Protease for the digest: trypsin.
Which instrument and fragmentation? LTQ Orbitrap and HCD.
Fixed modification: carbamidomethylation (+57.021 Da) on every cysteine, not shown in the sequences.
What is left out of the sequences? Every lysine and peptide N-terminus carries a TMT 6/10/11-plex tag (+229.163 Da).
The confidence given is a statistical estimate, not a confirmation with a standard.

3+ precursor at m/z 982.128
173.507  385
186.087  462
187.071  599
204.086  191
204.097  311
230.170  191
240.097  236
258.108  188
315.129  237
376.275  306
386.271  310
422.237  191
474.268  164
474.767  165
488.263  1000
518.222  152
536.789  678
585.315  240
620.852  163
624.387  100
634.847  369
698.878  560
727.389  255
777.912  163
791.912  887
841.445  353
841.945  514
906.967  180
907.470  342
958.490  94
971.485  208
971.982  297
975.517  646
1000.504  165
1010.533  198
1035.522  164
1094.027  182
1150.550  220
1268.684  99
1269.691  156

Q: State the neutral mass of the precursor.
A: Evaluating 3 × (m/z − 1.00728) gives 2943.362 Da.

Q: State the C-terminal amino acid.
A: That is glycine (G).

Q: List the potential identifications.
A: RPQYSNPPVQGEVMEGADNQGAGEQG
How sure: 0.99

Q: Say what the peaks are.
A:
| m/z | ion |
|---|---|
| 186.087 | y2-H2O |
| 187.071 | y2-NH3 |
| 204.097 | y2 |
| 230.170 | cleaved tag |
| 240.097 | internal EQ-H2O |
| 258.108 | internal EQ |
| 315.129 | y3-H2O |
| 386.271 | b1 |
| 422.237 | b5-H2O++ |
| 488.263 | b6++ |
| 518.222 | y6 |
| 536.789 | b7++ |
| 585.315 | b8++ |
| 634.847 | b9++ |
| 698.878 | b10++ |
| 727.389 | b11++ |
| 791.912 | b12++ |
| 841.445 | b13++ |
| 841.945 | b13++ M+1 |
| 906.967 | b14++ |
| 907.470 | b14++ M+1 |
| 958.490 | b6-NH3 |
| 971.485 | b15++ |
| 971.982 | b15++ M+1 |
| 975.517 | b6 |
| 1035.522 | b17++ |
| 1268.684 | b9 |

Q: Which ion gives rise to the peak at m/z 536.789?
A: m/z 536.789, ion b7++, the first 7 residues (RPQYSNP), charge 2+.

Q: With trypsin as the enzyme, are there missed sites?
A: The peptide contains none.

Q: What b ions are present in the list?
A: b1, b6, b7, b8, b9, b10, b11, b12, b13, b14, b15 and b17.